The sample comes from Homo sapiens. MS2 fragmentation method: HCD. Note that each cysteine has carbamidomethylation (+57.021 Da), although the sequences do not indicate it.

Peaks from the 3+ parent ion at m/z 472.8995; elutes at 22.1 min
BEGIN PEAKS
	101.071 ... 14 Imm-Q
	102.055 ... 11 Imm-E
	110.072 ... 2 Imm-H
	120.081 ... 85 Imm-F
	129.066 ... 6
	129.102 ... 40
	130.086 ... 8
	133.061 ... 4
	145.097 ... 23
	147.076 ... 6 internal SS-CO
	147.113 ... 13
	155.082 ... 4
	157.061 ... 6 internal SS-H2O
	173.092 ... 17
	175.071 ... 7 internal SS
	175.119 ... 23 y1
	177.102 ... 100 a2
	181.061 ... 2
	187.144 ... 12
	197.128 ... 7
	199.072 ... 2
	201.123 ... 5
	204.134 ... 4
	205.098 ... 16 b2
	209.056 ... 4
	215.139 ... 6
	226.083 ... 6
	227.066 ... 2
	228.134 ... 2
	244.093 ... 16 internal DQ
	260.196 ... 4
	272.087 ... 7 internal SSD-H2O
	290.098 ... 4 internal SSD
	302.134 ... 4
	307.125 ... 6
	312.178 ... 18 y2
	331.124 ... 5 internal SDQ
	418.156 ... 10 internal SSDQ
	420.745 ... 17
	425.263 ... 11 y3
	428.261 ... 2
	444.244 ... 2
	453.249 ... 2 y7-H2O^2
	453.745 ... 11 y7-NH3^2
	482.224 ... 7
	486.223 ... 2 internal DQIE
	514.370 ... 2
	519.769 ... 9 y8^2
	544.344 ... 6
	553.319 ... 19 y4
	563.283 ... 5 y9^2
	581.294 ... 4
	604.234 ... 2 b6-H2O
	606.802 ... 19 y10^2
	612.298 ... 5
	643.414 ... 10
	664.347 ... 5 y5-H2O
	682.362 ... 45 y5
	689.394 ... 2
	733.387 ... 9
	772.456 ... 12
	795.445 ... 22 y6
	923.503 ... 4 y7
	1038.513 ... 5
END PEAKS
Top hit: GFSSDQIEQLHR
Confidence: almost certain, 99%
Other contenders: n/a
PTMs: none; Molecular formula: C60H93N19O21; Share of listed intensity explained: 65%; Cleavages seen: 10 of 11; Species: Homo sapiens; Stretches of unproven order: G1-F2